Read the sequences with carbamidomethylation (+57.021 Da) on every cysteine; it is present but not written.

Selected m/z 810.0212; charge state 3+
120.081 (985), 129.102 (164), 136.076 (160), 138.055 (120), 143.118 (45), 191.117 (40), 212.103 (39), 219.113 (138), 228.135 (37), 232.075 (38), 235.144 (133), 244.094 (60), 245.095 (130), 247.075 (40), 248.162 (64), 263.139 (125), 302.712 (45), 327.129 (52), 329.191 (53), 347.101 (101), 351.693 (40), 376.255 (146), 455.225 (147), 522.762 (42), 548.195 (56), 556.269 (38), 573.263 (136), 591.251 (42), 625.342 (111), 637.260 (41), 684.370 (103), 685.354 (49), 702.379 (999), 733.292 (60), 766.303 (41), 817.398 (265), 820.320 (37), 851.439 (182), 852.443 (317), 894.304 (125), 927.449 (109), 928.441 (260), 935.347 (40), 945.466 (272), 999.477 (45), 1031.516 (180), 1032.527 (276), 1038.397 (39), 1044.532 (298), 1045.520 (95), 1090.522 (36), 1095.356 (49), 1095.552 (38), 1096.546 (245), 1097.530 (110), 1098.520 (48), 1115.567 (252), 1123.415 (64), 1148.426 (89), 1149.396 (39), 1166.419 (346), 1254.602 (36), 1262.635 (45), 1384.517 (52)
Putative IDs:
- (+43.01)-GMDSCKGDSGGAFAVQDPNDKTK [85%]
- other [15%]
Modifications: carbamylation on the N-terminus
Elemental formula: C97H154N30O39S2
Explained intensity: 63%
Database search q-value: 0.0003
Protein: Complement C1s subcomponent (C1S, P09871)
Protein positions: 624-646
Protein's organism: Homo sapiens
Observed mass: 2427.042 Da
Order not shown by the fragments: G1-M2, S4-D8, S9-G11, P18-D20, T22-K23
Matched peaks: F immonium 120.081 | y1-H2O 129.102 | int AF-CO 191.117 | int PN 212.103 | int AF 219.113 | int VQ 228.135 | b2 232.075 | int QD 244.094 | int MD 247.075 | y2 248.162 | int DPN 327.129 | b3 347.101 | y6^2+ 351.693 | y3 376.255 | int PNDK 455.225 | b11^2+ 548.195 | int PNDKT 556.269 | y6-H2O 684.370 | y6-NH3 685.354 | y6 702.379 | b15-H2O^2+ 733.292 | y7 817.398 | b8 894.304 | y8-H2O 927.449 | y8-NH3 928.441 | y8 945.466 | y9 1044.532 | y10 1115.567 | b12-NH3 1149.396 | b12 1166.419 | y11 1262.635 | b14 1384.517

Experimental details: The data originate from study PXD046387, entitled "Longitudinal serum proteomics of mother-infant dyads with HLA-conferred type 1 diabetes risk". Organism of origin: Homo sapiens. Experimental condition: material: serum; clinical group: HLA-conferred type 1 diabetes risk. Peptides were produced with trypsin as the protease. Instrument: Q Exactive HF; fragmentation: HCD.